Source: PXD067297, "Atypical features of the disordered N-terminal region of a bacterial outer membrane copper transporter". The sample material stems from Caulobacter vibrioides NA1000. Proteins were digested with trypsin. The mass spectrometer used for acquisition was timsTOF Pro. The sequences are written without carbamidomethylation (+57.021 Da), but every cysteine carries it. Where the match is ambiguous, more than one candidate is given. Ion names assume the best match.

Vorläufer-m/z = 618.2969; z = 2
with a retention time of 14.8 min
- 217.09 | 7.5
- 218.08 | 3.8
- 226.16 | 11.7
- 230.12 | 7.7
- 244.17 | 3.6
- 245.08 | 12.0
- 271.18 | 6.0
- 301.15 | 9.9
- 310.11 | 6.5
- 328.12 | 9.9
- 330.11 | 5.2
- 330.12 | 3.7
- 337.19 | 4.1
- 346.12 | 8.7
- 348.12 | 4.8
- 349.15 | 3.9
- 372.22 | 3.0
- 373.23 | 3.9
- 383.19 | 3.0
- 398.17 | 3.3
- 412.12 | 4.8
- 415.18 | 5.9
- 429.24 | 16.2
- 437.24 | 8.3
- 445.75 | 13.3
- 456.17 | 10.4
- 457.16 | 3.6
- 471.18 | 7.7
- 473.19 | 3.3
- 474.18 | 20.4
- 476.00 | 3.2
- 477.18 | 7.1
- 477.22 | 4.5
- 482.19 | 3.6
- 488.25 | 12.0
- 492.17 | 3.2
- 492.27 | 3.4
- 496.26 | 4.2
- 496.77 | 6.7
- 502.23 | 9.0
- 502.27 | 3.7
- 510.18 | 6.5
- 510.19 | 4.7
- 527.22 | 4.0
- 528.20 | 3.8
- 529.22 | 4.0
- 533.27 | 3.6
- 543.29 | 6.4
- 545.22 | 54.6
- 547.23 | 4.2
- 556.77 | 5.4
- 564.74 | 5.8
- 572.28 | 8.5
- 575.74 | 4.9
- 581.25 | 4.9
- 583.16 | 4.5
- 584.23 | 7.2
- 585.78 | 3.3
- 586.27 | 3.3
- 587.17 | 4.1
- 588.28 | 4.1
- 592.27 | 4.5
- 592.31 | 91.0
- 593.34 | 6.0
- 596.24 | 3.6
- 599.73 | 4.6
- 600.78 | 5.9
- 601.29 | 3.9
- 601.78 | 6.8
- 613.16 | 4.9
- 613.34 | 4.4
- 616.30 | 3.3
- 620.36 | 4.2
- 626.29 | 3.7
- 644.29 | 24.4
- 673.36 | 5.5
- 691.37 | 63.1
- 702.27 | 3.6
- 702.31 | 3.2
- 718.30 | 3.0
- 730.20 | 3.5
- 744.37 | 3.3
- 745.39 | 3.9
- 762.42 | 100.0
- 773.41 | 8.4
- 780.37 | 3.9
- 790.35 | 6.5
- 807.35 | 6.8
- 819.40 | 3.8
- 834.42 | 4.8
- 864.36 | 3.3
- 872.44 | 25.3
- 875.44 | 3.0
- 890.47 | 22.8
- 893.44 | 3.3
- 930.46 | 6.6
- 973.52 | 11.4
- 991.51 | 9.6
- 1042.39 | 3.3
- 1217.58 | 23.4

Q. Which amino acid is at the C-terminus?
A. K = lysine.

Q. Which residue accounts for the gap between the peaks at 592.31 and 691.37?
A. With a residue mass of 99.07, valine (V) matches the gap of 99.06.

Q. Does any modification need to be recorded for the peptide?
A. The answer is no.

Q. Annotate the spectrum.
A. 244.17 is y2 +PK, 372.22 is y3 +Q, 429.24 is y4 +G, 592.31 is y5 +Y, 691.37 is y6 +V, 762.42 is y7 +A, 890.47 is y8 +Q, 991.51 is y9 +T, 496.26 is y9^2, 245.08 is b2 +DE, 346.12 is b3 +T, 474.18 is b4 +Q, 545.22 is b5 +A, 644.29 is b6 +V, 807.35 is b7 +Y, 226.16 is y2-H2O, 745.39 is y7-NH3, 973.52 is y9-H2O, 328.12 is b3-H2O, 456.17 is b4-H2O, 457.16 is b4-NH3, 527.22 is b5-H2O, 528.20 is b5-NH3, 626.29 is b6-H2O, 301.15 is internal TQA, 349.15 is internal YGQ

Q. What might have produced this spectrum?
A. DETQAVYGQPK [almost certain, 99%]

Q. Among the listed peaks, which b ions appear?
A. b2, b3, b4, b5, b6 and b7.